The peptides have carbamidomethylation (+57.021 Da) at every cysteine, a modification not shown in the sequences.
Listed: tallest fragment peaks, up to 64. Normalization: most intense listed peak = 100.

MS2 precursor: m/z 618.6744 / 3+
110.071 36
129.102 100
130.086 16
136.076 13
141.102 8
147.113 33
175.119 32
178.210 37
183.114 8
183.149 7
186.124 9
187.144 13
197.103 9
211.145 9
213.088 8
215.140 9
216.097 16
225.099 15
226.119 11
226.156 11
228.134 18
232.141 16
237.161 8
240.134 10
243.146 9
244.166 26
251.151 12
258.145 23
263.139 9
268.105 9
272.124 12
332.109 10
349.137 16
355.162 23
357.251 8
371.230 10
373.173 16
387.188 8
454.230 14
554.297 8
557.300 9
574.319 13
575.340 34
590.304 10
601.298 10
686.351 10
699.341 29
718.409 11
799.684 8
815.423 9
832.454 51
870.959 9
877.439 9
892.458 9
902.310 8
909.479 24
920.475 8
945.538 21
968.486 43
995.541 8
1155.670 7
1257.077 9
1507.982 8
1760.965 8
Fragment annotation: no ion series assigned
Proposed peptide: no confident match
Precursor neutral mass: 1853.001 Da

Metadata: The origin of the sample is Borreliella burgdorferi. The sample: run type: fraction series; strain: B31-5A4; extract: total proteome, high pH reversed-phase fractionation; fraction: fraction 4.